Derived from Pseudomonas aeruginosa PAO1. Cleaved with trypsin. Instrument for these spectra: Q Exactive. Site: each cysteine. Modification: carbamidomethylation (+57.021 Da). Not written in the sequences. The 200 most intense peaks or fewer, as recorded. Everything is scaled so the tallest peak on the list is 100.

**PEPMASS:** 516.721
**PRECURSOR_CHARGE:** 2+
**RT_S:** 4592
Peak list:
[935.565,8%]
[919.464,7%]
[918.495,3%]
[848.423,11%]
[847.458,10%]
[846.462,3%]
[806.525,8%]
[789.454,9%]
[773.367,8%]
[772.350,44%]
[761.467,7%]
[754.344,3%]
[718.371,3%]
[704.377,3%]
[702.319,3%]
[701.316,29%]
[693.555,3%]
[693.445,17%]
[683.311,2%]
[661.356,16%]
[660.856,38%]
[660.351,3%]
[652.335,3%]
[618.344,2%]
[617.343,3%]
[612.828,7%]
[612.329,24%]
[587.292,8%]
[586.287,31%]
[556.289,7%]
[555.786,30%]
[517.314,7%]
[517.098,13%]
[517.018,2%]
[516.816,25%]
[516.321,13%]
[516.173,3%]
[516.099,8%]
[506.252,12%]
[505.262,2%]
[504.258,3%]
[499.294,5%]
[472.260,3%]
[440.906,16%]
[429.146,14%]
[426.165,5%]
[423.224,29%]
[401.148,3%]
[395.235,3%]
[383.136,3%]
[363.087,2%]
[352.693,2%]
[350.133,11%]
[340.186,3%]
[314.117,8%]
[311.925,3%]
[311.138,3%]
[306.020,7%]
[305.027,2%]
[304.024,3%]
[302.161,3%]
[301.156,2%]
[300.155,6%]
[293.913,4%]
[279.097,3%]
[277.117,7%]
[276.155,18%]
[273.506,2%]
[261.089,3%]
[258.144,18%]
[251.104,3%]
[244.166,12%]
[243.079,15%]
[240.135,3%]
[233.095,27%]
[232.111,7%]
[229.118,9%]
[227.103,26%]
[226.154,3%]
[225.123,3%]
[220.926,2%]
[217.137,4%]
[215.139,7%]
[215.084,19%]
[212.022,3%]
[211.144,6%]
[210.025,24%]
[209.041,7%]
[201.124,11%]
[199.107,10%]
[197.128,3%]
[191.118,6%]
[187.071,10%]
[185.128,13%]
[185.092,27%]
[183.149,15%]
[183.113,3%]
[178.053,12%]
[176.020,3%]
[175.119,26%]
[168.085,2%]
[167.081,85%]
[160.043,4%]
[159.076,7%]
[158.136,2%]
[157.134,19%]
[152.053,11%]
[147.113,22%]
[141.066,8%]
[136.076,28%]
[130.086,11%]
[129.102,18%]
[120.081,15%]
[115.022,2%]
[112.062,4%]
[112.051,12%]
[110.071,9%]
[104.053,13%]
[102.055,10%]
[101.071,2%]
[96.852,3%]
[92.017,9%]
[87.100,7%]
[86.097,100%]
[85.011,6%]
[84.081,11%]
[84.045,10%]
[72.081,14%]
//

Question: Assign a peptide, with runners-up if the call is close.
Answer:
1) EMADYFEK | high

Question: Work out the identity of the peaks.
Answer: 84.045 [Imm-E-H2O]; 84.081 [Imm-K-NH3]; 102.055 [a1]; 104.053 [Imm-M]; 120.081 [Imm-F]; 129.102 [y1-H2O]; 130.086 [y1-NH3]; 136.076 [Imm-Y]; 147.113 [y1]; 233.095 [a2]; 243.079 [b2-H2O]; 258.144 [y2-H2O]; 261.089 [b2]; 276.155 [y2]; 314.117 [b3-H2O]; 350.133 [internal-ADY]; 423.224 [y3]; 426.165 [internal-DYF]; 429.146 [b4-H2O]; 586.287 [y4]; 587.292 [y4 M+1]; 701.316 [y5]; 702.319 [y5 M+1]; 754.344 [y6-H2O]; 772.350 [y6]

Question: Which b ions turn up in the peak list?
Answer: b2.

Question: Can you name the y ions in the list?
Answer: y1, y2, y3, y4, y5 and y6.

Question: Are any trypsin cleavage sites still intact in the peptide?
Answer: The peptide contains none.

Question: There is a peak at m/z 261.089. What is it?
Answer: m/z 261.089 represents b2, namely the first 2 residues (EM), charge 1+.